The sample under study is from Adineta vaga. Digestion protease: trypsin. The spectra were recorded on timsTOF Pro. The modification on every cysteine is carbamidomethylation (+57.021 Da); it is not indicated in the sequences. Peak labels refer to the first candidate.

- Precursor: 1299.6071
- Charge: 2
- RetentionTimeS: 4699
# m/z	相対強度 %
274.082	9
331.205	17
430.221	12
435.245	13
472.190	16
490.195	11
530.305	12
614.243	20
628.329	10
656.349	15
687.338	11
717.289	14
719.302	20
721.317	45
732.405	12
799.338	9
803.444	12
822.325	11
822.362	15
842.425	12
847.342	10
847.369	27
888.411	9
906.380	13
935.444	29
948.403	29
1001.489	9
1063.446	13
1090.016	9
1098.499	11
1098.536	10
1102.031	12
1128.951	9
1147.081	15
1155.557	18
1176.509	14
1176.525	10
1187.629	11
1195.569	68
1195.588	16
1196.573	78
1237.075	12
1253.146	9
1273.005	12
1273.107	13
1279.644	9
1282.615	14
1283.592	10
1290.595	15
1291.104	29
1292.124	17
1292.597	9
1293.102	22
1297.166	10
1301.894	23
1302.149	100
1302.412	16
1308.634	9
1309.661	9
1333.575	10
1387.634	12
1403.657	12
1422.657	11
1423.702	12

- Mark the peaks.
  721.32  y7
822.36  y8
935.44  y9
1098.50  y10
1195.57  y11
1308.63  y12
1098.54  y21²⁺
490.20  b4
719.30  b7
847.37  b8
948.40  b9
1063.45  b10
1176.53  b11
1403.66  b13
1090.02  y21-NH3²⁺
472.19  b4-H2O
1290.60  prec-H2O²⁺
1291.10  prec-NH3²⁺
1196.57  y11 isotope

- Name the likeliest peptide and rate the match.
  CELSSAAQTDINLPYLTM[Oxidation]DASGPK
Match probability: 99%

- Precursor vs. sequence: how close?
  Expected m/z 1299.6067; deviation +0.3 ppm.

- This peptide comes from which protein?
  Uncharacterized protein (EDS130_LOCUS11173, A0A814BJ95, Adineta ricciae), residues 319 to 342; it is shared, with other genes numbering 6.